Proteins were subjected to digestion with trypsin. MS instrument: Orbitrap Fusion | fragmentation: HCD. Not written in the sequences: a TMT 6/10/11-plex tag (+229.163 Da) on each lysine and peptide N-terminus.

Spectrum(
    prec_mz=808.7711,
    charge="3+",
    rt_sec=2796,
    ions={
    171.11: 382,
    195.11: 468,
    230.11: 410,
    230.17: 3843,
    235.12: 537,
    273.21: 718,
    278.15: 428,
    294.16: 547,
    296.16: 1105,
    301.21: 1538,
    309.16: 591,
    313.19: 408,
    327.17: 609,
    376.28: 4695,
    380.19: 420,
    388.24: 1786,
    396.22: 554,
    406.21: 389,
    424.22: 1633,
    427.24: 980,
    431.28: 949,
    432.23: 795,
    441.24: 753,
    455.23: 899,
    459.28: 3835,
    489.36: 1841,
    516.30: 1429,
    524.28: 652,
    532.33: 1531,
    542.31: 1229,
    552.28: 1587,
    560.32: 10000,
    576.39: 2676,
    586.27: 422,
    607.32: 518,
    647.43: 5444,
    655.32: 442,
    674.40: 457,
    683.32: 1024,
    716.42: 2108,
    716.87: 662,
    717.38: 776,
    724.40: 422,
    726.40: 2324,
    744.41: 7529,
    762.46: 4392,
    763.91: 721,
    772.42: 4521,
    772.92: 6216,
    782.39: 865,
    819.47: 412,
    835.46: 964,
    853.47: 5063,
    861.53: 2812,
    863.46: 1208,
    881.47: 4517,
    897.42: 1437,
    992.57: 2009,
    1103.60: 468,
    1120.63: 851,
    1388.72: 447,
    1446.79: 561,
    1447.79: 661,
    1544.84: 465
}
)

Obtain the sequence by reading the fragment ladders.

At charge 3+, a precursor m/z of 808.7711 gives a neutral mass of 2423.291 Da.

The y ladder begins at 19.018 (water plus a proton) and is read from the C-terminus:
y1 376.28: +357.26 = K(+229.16)
y2 489.36: +113.08 = L/I
y3 576.39: +87.03 = S
y4 647.43: +71.04 = A
y5 762.46: +115.03 = D
y6 861.53: +99.07 = V
y7 992.57: +131.04 = M
y8 1120.63: +128.06 = Q
y ion 1446.79: +326.16 = an unassigned stretch
Taking the last y ion from MH+ leaves 977.51 = an unassigned stretch

Start at 1.007 (a proton) and follow the b series from the N-terminus:
b1 301.21: +300.20 = A with the terminal +229.16
b2 388.24: +87.03 = S
b3 459.28: +71.04 = A
b4 560.32: +101.04 = T
b6 744.41: +184.09 = a mass that would fit P + S
b7 881.47: +137.06 = H

Between the cleavages of b 881.47 and y 1446.79, by the precursor mass: 97.05 = P

Result: ASAT(184.09 Da)HP(326.16 Da)QMVDASLK, incomplete where a mass is shown. L is written for L/I.

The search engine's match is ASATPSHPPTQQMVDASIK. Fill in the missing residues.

PS accounts for the 184.09 gap (calc. 184.085).
PTQ accounts for the 326.16 gap (calc. 326.159).
The whole peptide comes to 2423.288 Da, against 2423.291 measured.

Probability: 0.99
Peak annotations:
y1	376.28
y2	489.36
y3	576.39
y4	647.43
y5	762.46
y6	861.53
y7	992.57
y8	1120.63
y11	1446.79
y12^2	772.42
b1	301.21
b2	388.24
b3	459.28
b4	560.32
b6	744.41
b7	881.47
b7^2	441.24
b12^2	716.87
b13^2	782.39
y8-NH3	1103.60
y12-NH3^2	763.91
b4-H2O	542.31
b6-H2O	726.40
b7-H2O	863.46
b7-H2O^2	432.23
a1	273.21
a3	431.28
a4	532.33
a6	716.42
a7	853.47
int. PP	195.11
int. TQ	230.11
int. HP	235.12
int. PPT-H2O	278.15
int. PPT	296.16
int. PTQ-H2O	309.16
int. PTQ	327.17
int. PPTQ	424.22
int. PTQQ	455.23
int. PPTQQ	552.28
int. PTQQM	586.27
int. PPTQQM	683.32
intact tag	230.17
b12^2+i	717.38
y12^2+i	772.92
y11+i	1447.79